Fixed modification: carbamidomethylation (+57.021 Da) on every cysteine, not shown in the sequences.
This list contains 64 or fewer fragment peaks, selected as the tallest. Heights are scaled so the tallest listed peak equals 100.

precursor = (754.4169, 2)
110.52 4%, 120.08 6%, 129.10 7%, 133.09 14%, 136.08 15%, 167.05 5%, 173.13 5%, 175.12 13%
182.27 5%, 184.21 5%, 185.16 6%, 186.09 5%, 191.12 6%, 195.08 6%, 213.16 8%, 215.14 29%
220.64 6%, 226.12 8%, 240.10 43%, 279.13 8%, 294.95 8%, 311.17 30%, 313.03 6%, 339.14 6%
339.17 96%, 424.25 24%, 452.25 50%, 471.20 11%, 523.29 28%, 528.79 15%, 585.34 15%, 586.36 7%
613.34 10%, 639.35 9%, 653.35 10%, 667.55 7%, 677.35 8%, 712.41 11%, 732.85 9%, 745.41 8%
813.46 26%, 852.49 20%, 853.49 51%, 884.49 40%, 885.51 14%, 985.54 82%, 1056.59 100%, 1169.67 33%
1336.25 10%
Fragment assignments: y1 +R at 175.12; y4 +YFK at 613.34; y5 +V at 712.41; y6 +T at 813.46; y7 +A at 884.49; y8 +T at 985.54; y9 +A at 1056.59; y9 2+ at 528.79; y10 +I at 1169.67; y10 2+ at 585.34; b2 +(pyro)-QQ at 240.10; b3 +V at 339.17; b4 +I at 452.25; b5 +A at 523.29; b7-H2O at 677.35; a3 at 311.17; a4 at 424.25; p-H2O 2+ at 745.41; int(VI-CO) at 185.16; int(VI) at 213.16; immonium F at 120.08; immonium Y at 136.08
Call: (pyro)-QQVIATATVYFKR
Assignment confidence: 99%
PTMs: cyclisation to pyroglutamate on the N-terminus; Formula: C70H110N18O19; Calculated monoisotopic mass: 1506.8195 Da; Bonds covered: 9 of 12; From protein: Cyclin-C (CCNC, P24863); Observed mass: 1506.819 Da; Order not shown by the fragments: Q1-Q2, Y10-K12

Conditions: Biological source: Homo sapiens. Digest: trypsin. Fragmentation: HCD.